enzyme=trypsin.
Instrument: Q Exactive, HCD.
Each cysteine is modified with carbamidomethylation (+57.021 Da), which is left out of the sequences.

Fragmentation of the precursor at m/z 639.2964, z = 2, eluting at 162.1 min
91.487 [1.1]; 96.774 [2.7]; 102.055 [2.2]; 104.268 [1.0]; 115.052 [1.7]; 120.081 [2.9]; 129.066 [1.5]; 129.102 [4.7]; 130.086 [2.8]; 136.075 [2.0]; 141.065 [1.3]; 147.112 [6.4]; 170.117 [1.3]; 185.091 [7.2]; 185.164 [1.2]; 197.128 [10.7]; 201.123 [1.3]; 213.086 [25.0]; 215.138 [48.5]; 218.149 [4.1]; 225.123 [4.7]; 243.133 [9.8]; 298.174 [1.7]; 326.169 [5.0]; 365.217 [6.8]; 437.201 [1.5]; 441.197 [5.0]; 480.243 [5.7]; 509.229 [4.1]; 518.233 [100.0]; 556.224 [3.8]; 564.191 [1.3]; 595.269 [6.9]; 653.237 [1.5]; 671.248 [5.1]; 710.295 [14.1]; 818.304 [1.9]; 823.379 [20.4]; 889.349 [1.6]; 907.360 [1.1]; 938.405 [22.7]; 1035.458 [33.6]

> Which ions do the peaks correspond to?
147.112: y_1 +K
218.149: y_2 +A
365.217: y_3 +F
480.243: y_4 +D
595.269: y_5 +D
710.295: y_6 +D
823.379: y_7 +L
938.405: y_8 +D
1035.458: y_9 +P
518.233: y_9²⁺
243.133: b_2 +EL
129.102: y_1-H2O
130.086: y_1-NH3
201.123: y_2-NH3
509.229: y_9-H2O²⁺
225.123: b_2-H2O
437.201: b_4-H2O
102.055: a_1
215.138: a_2
185.091: PD-CO internal
213.086: PD internal
326.169: LPD internal
441.197: PDLD internal
556.224: PDLDD internal
671.248: PDLDDD internal
120.081: F immonium

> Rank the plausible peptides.
ELPDLDDDFAK (99%)

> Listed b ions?
b2.

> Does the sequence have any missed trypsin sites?
Zero.

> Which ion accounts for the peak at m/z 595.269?
The peak at m/z 595.269 is y_5: the last 5 residues (DDFAK), charge 1+.